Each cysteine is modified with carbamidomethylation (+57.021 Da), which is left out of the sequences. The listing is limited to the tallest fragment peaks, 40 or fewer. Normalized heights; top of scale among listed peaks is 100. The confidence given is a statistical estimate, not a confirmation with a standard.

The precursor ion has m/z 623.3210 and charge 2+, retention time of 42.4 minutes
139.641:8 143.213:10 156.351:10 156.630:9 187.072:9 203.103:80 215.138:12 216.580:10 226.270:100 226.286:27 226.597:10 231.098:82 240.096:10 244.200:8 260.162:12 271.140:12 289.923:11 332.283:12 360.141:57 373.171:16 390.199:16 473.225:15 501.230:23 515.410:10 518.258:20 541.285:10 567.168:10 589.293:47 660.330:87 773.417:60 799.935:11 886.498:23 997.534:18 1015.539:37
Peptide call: TEELLAAQQDK
Est. probability: 0.99
Lower-ranked matches: none found
Modified residues: none
Monoisotopic mass: 1244.6248 Da
Error: +2.1 ppm
Explained intensity: 67%
Cleavages seen: 7 of 10
From protein: CoA carboxyltransferase N-terminal domain-containing protein (CHLRE_12g484000v5, A0A2K3D1L8)
Protein positions: 437-447
Measured neutral mass: 1244.627 Da
Peak assignments:
203.103,a2
231.098,b2
271.140,internal AAQ
360.141,b3
373.171,y3-NH3
390.199,y3
473.225,b4
501.230,y4-NH3
518.258,y4
589.293,y5
660.330,y6
773.417,y7
886.498,y8
997.534,y9-H2O
1015.539,y9

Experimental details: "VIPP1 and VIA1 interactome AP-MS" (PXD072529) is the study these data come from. The study covers Synechocystis sp. PCC 6803 and Chlamydomonas reinhardtii. Sample details: extract: co-immunoprecipitation eluate, in-gel trypsin digest. The peptides come from proteins digested with trypsin. Fragmentation technique: HCD.